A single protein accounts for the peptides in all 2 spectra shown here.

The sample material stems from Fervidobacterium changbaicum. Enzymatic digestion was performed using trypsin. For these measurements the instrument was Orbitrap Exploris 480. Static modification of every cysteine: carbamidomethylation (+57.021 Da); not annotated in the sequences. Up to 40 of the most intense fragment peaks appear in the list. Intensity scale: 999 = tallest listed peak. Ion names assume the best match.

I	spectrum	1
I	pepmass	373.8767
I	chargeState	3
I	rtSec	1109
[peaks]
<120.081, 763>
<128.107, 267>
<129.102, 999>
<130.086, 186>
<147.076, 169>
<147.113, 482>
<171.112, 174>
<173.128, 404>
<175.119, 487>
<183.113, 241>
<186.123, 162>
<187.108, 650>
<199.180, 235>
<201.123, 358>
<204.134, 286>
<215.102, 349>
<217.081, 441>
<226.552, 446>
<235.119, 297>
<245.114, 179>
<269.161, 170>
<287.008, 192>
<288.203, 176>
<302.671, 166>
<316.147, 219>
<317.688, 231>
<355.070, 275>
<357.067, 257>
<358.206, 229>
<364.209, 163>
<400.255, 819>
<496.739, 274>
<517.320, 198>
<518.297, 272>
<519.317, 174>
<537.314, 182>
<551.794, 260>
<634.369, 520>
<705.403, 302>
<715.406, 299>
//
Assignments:
| m/z | ion |
|---|---|
| 129.10 | y1-H2O |
| 400.26 | y4 |
| 187.11 | y2-NH3 |
| 634.37 | y6 |
| 147.11 | y1 |
| 173.13 | a2 |
| 201.12 | b2 |
| 705.40 | y7 |
| 204.13 | y2 |
| 183.11 | b2-H2O |
| 317.69 | y6^2+ |
| 316.15 | b3 |
| 130.09 | y1-NH3 |
| 537.31 | y5 |
| 269.16 | y5^2+ |
| 186.12 | y2-H2O |
Candidate: VTDVAPHPVGK
Reliability: 0.99

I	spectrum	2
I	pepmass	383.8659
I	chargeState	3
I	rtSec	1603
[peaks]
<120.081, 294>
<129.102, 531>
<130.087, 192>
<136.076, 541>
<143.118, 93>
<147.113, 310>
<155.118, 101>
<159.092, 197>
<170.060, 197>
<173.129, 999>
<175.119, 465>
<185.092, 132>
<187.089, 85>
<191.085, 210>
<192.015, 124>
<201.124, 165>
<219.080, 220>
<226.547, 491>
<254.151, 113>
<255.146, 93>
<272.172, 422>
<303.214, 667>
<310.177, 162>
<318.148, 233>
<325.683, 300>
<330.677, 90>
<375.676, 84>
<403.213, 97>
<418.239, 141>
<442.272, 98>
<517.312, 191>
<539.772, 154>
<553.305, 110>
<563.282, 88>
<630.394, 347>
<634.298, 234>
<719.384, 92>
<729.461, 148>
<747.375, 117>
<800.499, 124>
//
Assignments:
| m/z | ion |
|---|---|
| 136.08 | imm(Y) |
| 175.12 | y1 |
| 272.17 | y2 |
| 634.30 | b5 |
| 539.77 | y8^2+ |
| 747.38 | b6 |
| 403.21 | y3 |
| 255.15 | y2-NH3 |
| 719.38 | a6 |
Candidate: AYRENLMPR
Reliability: 0.99
Probably co-isolated: TVM(+15.99)AVLVDKR, 3+, precursor 383.22. Ions: b2 201.12, y2 303.21, y3 418.24, y4 517.31, y5 630.39, y6 729.46, y7 800.50

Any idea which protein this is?
Sugar ABC transporter substrate-binding protein (CBS1_02555, A0ABX5QQX7).

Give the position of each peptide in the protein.
AYRENLMPR (220-228), VTDVAPHPVGK (268-278).

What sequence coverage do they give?
The coverage comes to 20 of 415 residues, or 5%.